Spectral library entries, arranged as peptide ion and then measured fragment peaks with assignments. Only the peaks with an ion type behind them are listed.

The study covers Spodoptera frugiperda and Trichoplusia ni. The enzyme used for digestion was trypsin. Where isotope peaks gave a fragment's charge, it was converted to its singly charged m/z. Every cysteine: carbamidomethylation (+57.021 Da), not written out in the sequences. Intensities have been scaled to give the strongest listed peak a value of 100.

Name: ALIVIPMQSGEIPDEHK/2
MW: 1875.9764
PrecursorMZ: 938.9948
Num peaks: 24
185.129 9 b2
185.165 1 internal-IV-CO
213.160 4 internal-IV
284.168 1 y2
298.213 39 b3
357.159 1 internal-PMQ
369.286 7 a4
397.281 31 b4
413.213 1 y3
510.368 3 b5
607.284 1 y5-H2O
625.290 21 y5
630.257 3 internal-PMQSGE
738.372 2 y6
740.859 2 y13++
924.448 2 y8
1011.485 4 y9
1122.512 2 y10-NH3
1139.550 1 y10
1270.564 1 y11
1349.617 7 y12-H2O
1367.630 100 y12
1480.705 6 y13
1579.764 2 y14
Posterior probability: 0.99

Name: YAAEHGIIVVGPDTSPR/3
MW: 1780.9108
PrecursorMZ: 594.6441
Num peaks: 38
127.087 4 internal-GP-CO
136.076 7 imm. Y
155.082 3 internal-GP
171.149 2 internal-VV-CO
175.119 1 y1
185.092 1 internal-SP
199.144 1 internal-VV
207.113 3 a2
213.087 2 internal-PD
235.108 1 b2
255.145 4 y2-NH3
270.109 4 internal-GPD
272.172 3 y2
308.173 1 internal-HGI
356.176 2 y7-H2O++
359.204 6 y3
395.167 1 internal-AEHG
421.256 2 internal-HGII
428.225 2 b8++
460.252 34 y4
544.254 2 a5
557.263 4 y5-H2O
572.248 5 b5
575.278 26 y5
601.276 1 a6
629.267 15 b6
654.323 4 y6-H2O
672.332 80 y6
714.357 18 a7
724.345 2 b7-H2O
729.354 100 y7
742.353 50 b7
810.415 2 y8-H2O
827.447 2 a8
828.426 17 y8
855.437 21 b8
926.514 1 a9
954.506 13 b9
Posterior probability: 0.99